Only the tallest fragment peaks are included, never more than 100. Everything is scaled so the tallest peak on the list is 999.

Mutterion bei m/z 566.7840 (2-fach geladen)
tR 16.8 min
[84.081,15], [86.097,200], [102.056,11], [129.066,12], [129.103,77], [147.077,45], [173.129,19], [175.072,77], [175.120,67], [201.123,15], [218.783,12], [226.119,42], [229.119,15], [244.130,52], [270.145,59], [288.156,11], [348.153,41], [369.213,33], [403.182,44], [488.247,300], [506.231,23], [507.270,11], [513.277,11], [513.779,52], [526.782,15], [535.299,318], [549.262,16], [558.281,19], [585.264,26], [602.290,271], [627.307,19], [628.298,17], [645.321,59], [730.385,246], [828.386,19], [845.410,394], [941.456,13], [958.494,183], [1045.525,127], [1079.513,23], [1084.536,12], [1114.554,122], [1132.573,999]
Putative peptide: SSIDKNPSER - near certain, 99%
Formula: C45H77N15O19
Monoisotopic mass: 1131.5520 Da
Cleavages seen: 7 of 9
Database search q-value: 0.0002
Species: Homo sapiens
Neutral mass: 1131.553 Da
Order taken from the database: P7-E9
Annotated peaks:
* 175.120 = y1
* 488.247 = y4
* 602.290 = y5
* 730.385 = y6
* 845.410 = y7
* 958.494 = y8
* 1045.525 = y9
* 175.072 = b2
* 288.156 = b3
* 403.182 = b4
* 645.321 = b6
* 585.264 = y5-17
* 828.386 = y7-17
* 270.145 = b3-18
* 627.307 = b6-18
* 628.298 = b6-17
* 147.077 = a2
* 173.129 = int SI-28
* 201.123 = int SI
* 229.119 = int ID
* 244.130 = int DK
* 84.081 = K-17 immonium
* 86.097 = L/I immonium
* 102.056 = E immonium

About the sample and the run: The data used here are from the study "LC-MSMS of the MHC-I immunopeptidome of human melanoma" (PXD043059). Sample species: Homo sapiens. Conditions of this sample: extract: MHC class I immunoprecipitated peptides. No protease digestion was performed before the peptides were measured. Run on orbitrap.